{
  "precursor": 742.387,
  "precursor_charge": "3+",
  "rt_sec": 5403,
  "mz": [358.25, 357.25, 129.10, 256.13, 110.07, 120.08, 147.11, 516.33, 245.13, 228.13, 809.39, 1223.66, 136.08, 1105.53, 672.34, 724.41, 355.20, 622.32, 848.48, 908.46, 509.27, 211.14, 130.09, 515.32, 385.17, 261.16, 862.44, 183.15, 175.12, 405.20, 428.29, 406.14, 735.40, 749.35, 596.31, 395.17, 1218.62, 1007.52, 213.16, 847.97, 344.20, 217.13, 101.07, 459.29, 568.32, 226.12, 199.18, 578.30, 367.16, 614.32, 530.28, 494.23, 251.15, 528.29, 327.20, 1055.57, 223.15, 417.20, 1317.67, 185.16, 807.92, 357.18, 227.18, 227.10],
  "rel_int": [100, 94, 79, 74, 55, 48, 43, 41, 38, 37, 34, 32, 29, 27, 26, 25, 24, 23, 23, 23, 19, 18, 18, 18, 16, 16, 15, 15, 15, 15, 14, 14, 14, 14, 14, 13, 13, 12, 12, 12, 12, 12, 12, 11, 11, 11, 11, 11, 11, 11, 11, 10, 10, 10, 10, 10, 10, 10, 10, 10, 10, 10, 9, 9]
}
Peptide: [Formyl]-NLVEQHIQDIVVHYTFNK
ID confidence: 80%
Precursor neutral mass: 2224.139 Da
Matched peaks: 147.11 is y1 +K, 261.16 is y2 +N, 509.27 is y4 +TF, 672.34 is y5 +Y, 809.39 is y6 +H, 405.20 is y6++, 908.46 is y7 +V, 1007.52 is y8 +V, 256.13 is b2 +[Formyl]-NL, 355.20 is b3 +V, 749.35 is b6 +EQH, 862.44 is b7 +I, 1105.53 is b9 +QD, 1218.62 is b10 +I, 1317.67 is b11 +V, 129.10 is y1-H2O, 130.09 is y1-NH3, 228.13 is a2, 327.20 is a3, 357.18 is int. VEQ, 395.17 is int. EQH, 494.23 is int. VEQH, 101.07 is Q immonium, 110.07 is H immonium, 120.08 is F immonium, 136.08 is Y immonium

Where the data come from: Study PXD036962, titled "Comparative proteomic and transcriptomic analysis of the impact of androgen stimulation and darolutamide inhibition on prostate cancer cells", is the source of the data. The sample comes from Homo sapiens. Sample conditions: strain: VCaP; material: prostate cancer cell line. The proteins underwent trypsin digestion. The mass spectrometer used was Q Exactive Plus, with HCD as the fragmentation method.